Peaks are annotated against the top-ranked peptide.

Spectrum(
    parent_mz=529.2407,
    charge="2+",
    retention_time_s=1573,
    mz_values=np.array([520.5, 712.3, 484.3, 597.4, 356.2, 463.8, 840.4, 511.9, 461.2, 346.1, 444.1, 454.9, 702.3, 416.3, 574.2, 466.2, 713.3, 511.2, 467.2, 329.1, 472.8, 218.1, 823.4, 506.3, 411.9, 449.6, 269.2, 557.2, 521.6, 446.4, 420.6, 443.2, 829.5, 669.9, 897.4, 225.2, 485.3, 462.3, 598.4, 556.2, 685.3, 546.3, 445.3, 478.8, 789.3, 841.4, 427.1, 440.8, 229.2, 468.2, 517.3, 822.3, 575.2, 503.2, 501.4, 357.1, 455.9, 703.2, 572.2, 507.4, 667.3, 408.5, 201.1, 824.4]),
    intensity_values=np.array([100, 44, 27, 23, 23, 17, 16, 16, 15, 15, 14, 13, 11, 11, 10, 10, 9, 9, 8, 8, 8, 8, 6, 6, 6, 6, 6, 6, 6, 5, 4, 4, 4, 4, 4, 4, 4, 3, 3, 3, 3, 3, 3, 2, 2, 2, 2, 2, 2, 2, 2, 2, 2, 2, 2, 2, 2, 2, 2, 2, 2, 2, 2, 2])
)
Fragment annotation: y2 = 269.2, y3 = 356.2, y4 = 484.3, y5 = 597.4, y6 = 712.3, y7 = 840.4, y8 = 897.4, b2 = 218.1, b3 = 346.1, b4 = 461.2, b5 = 574.2, b6 = 702.3, b7 = 789.3, b8++ = 463.8, y4-H2O = 466.2, y7-H2O = 822.3, y7-NH3 = 823.4, b3-NH3 = 329.1, b4-H2O = 443.2, b4-NH3 = 444.1, b5-H2O = 556.2, b5-NH3 = 557.2, b6-NH3 = 685.3, p-H2O++ = 520.5, y3 M+1 = 357.1, b4-NH3 M+1 = 445.3, b4 M+1 = 462.3, y4 M+1 = 485.3, b5 M+1 = 575.2, y5 M+1 = 598.4, b6 M+1 = 703.2, y6 M+1 = 713.3, y7-NH3 M+1 = 824.4, y7 M+1 = 841.4
Likeliest peptide: C(+57.02)GQDLQSHL
Estimated confidence: confident, 99%
Modified residues: carbamidomethylation on C1; Theoretical neutral mass: 1056.4658 Da; Intensity explained: 74%; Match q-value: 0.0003; From protein: Pro-epidermal growth factor (EGF, P01133); Species: Homo sapiens; Neutral mass: 1056.467 Da; Termini: one end was not made by the enzyme; Order not shown by the fragments: none

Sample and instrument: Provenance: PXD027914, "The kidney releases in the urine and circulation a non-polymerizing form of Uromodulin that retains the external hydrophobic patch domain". Derived from Homo sapiens. The sample: method: Orbitrap Fusion Lumos, chymotrypsin digest, CID. The proteins were cleaved with chymotrypsin. Precursors were fragmented using CID. The fragment scans are low resolution (about ±0.5 m/z).